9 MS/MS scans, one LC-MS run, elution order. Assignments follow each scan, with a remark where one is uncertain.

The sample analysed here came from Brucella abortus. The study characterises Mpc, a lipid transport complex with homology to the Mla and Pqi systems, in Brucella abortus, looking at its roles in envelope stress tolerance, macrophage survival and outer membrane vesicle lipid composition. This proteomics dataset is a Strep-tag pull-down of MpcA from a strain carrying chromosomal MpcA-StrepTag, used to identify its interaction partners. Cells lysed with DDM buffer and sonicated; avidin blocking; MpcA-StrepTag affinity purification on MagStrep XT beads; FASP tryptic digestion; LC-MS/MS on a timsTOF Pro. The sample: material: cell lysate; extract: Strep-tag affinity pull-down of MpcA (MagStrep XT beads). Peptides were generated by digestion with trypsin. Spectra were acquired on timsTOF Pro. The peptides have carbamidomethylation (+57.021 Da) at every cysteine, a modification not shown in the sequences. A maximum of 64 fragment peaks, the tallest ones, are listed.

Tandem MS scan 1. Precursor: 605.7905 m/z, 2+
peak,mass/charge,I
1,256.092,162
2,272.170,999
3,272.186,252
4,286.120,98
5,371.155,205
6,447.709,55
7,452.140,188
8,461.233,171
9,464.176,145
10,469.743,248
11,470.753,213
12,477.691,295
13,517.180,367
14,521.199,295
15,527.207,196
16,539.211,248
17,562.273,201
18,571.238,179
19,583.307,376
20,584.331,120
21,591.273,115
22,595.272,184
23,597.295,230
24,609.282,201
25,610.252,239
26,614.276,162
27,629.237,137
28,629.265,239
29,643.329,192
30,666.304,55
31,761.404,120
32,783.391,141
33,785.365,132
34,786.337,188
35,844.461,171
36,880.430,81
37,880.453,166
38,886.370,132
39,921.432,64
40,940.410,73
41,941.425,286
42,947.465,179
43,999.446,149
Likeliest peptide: TGDGPEAPVDPR
How sure: 0.75
Lower-ranked matches: none found
Peaks accounted for: b(3)-H2O 256.092, y(2) 272.170, b(6)-H2O 539.211, b(7)-H2O 610.252, y(7) 783.391, y(8) 880.453

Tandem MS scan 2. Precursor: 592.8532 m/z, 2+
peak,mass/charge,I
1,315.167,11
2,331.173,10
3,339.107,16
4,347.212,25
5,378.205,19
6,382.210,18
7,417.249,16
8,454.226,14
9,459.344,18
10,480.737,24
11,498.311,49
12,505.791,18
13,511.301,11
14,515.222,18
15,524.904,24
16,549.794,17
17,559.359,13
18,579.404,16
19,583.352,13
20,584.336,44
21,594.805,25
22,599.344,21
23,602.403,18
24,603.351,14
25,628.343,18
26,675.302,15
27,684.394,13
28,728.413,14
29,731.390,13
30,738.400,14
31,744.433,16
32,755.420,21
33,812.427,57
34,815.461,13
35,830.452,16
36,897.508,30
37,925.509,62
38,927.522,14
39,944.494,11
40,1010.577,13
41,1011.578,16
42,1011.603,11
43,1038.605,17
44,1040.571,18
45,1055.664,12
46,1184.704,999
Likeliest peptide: unknown

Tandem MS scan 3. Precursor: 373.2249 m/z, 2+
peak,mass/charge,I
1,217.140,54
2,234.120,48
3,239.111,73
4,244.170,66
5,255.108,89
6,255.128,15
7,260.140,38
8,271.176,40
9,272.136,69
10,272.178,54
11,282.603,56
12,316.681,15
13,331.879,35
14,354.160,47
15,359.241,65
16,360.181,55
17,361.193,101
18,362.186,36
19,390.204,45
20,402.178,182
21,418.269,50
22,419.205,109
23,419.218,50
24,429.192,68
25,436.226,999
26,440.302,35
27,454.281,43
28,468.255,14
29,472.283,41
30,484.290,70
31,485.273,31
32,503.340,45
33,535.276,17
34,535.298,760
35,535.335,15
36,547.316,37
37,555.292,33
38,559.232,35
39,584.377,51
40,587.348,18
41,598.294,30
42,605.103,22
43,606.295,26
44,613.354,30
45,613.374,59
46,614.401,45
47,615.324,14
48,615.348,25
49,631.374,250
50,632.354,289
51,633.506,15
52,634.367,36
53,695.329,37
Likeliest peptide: no confident match

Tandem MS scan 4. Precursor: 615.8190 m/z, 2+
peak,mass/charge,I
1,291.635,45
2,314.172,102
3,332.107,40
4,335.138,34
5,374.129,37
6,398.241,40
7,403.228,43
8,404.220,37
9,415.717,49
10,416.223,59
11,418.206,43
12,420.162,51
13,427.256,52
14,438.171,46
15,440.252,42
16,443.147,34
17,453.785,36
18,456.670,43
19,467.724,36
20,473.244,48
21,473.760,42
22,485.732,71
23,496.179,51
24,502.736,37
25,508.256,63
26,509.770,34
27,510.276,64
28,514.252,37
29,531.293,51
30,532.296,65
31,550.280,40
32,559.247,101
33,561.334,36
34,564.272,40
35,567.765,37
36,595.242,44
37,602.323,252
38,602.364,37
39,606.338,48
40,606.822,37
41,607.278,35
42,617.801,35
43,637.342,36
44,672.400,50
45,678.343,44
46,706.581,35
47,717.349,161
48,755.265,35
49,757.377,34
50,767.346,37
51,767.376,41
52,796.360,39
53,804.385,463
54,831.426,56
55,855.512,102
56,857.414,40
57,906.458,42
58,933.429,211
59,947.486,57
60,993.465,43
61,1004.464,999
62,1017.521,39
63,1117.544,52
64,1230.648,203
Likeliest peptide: DGETILALDQR
How sure: 0.40
Lower-ranked matches: none found
Peaks accounted for: y(3) 418.206, y(4)-NH3 514.252, y(4) 531.293, y(5) 602.323, parent-H2O(2+) 606.822

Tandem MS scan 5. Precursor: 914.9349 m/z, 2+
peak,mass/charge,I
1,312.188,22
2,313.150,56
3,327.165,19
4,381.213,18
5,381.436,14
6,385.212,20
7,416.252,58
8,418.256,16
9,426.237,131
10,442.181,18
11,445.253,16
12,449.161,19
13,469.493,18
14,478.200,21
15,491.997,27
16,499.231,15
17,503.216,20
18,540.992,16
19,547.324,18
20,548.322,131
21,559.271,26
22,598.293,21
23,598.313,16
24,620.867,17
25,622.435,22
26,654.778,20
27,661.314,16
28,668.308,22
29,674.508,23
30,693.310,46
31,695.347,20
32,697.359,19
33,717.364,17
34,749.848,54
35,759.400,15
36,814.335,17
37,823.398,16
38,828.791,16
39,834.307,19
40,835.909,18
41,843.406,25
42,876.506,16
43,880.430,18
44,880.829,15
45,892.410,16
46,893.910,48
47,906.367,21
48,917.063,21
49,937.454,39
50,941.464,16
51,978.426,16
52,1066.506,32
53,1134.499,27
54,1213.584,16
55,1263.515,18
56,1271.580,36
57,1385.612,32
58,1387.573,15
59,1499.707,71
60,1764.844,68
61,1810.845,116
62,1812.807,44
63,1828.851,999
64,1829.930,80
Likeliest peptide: unidentified

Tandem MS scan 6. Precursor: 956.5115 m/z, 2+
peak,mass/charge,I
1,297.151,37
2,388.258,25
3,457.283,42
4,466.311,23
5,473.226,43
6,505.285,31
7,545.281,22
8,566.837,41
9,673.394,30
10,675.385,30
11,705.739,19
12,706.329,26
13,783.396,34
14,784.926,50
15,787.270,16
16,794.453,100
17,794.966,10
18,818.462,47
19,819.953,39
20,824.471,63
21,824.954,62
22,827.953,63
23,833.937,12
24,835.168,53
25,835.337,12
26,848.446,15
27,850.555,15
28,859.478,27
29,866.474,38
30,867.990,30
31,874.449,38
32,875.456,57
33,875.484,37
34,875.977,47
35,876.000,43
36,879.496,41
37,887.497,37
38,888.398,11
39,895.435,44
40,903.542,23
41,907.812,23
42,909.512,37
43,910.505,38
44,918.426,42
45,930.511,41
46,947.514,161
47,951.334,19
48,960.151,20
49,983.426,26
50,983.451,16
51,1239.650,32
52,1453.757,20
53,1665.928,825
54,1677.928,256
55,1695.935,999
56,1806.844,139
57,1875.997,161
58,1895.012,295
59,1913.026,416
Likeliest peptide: unassigned

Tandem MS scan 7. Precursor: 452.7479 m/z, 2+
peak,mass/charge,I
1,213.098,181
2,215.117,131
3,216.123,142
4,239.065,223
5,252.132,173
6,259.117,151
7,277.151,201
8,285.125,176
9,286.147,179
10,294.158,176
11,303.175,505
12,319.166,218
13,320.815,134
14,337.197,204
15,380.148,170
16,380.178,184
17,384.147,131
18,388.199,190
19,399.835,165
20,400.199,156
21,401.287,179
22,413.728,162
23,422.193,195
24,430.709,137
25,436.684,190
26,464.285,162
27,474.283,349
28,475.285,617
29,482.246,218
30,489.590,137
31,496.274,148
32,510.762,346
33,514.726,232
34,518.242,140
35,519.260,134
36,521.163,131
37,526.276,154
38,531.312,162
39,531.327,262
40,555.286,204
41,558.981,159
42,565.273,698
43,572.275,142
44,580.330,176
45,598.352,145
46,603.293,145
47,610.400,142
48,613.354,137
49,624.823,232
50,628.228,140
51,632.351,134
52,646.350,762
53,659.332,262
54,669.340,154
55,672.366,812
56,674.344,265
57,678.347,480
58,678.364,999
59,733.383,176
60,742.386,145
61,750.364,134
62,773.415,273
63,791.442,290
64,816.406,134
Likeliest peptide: no peptide assigned

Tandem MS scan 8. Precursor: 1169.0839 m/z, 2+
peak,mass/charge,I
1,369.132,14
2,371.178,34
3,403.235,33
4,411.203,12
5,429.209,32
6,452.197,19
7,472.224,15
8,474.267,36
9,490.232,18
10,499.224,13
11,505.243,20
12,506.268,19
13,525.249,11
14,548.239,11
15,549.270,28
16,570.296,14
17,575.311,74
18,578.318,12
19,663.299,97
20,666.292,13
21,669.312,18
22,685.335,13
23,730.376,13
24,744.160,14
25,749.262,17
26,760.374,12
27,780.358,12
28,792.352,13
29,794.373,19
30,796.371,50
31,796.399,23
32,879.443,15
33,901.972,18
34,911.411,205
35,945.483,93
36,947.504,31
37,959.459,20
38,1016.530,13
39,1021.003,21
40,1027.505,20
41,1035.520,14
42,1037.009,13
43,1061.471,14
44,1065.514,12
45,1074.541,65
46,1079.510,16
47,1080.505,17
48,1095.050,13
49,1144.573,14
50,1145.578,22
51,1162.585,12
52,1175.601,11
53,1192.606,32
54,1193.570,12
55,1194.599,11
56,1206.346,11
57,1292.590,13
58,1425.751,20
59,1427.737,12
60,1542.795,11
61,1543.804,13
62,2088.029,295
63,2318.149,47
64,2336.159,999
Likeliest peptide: no confident match
Several fragments fit a peptide of similar m/z: FTPTSYVDPALAQPCITAAANK, charge 2, m/z 1168.59; its peaks: y(5) 474.267, y(6) 575.311, b(8) 911.411, y(9) 945.483, b(10) 1079.510, y(11) 1144.573, y(14) 1425.751

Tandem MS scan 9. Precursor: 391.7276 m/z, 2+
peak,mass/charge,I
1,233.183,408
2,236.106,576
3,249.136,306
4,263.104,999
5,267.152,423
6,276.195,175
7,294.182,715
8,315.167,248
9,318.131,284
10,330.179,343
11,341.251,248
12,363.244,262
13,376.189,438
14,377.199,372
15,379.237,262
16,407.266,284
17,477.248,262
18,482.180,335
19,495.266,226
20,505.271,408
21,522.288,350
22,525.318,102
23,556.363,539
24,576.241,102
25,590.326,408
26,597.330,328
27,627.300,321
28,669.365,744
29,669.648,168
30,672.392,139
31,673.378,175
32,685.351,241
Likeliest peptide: no reliable match